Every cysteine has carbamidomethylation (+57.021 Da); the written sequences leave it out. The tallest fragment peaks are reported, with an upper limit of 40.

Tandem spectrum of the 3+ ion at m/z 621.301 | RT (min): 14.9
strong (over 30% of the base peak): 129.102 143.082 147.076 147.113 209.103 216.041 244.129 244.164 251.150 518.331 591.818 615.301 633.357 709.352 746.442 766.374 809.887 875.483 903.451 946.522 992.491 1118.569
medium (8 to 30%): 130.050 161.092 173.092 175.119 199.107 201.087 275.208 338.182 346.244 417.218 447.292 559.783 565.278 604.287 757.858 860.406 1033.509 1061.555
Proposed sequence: AATSNGNQGDAEIDATAKK - 99%
Monoisotopic mass: 1860.8813 Da
Intensity explained: 62%
Observed mass: 1860.881 Da
Interpreted peaks: {"y6": 633.357, "b2": 143.082, "y1-H2O": 129.102, "y7": 746.442, "y11": 1118.569, "y5": 518.331, "y8": 875.483, "y9": 946.522, "y14++": 709.352, "y16++": 809.887, "y15++": 766.374, "y1": 147.113, "p-H2O+++": 615.301, "b3": 244.129, "y17++": 860.406, "AT internal": 173.092, "y4": 447.292, "AE internal": 201.087, "y3": 346.244, "y15-NH3++": 757.858, "y11++": 559.783, "y2": 275.208, "y10": 1061.555}

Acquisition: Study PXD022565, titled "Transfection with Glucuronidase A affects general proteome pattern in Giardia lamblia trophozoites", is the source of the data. The analysed material came from Giardia duodenalis assemblage B. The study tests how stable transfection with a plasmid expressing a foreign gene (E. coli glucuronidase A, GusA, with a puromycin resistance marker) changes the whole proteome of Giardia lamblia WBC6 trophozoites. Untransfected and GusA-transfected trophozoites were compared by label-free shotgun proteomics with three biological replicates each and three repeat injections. Conditions of this sample: strain: WBC6; material: trophozoites; genotype: wild type (untransfected); medium: modified TYI-S-33. The digest was prepared with trypsin. For these measurements the instrument was Q Exactive HF and fragmentation was done by HCD.